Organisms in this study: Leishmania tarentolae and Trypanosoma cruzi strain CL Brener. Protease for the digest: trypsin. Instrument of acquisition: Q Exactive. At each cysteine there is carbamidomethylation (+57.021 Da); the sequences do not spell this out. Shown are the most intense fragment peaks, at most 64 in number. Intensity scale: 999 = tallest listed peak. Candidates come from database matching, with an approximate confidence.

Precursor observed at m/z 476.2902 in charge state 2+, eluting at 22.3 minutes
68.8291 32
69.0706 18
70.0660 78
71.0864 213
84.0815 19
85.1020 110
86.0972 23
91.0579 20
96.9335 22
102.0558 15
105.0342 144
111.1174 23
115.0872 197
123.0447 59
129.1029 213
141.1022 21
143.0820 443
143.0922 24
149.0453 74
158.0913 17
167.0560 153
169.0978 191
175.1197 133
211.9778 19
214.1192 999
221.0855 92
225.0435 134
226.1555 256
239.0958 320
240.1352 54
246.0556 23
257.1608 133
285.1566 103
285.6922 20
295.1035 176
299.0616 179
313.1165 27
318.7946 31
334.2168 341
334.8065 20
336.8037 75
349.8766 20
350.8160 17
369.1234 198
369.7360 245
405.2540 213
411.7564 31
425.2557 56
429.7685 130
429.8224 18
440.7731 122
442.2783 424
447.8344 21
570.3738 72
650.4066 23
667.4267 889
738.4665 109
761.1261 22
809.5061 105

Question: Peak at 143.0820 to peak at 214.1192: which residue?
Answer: The observed gap, 71.0372, agrees with the residue mass of alanine (A), 71.0371.

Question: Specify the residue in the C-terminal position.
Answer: R, arginine.

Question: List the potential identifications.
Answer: AAAAPKPAVR
Confidence in the match: 0.99
Also possible: -

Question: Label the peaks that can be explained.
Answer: P immonium at 70.0660 | K-NH3 immonium at 84.0815 | a2 at 115.0872 | int. AP-CO at 141.1022 | b2 at 143.0820 | y1-NH3 at 158.0913 | int. AP at 169.0978 | y1 at 175.1197 | b3 at 214.1192 | int. PK at 226.1555 | int. AAP at 240.1352 | y2-NH3 at 257.1608 | b4 at 285.1566 | y5^2+ at 285.6922 | y6^2+ at 334.2168 | y7^2+ at 369.7360 | y8^2+ at 405.2540 | y4-NH3 at 425.2557 | y9^2+ at 440.7731 | y4 at 442.2783 | y5 at 570.3738 | y6-NH3 at 650.4066 | y6 at 667.4267 | y7 at 738.4665 | y8 at 809.5061

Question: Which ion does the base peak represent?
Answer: That peak, m/z 214.1192, is b3: the first 3 residues (AAA), charge 1+.

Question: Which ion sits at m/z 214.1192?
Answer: Ion b3 is the peak at m/z 214.1192: the first 3 residues (AAA), charge 1+.

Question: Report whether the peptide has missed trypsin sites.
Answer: No.

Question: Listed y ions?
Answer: y1, y4, y5, y6, y7, y8 and y9.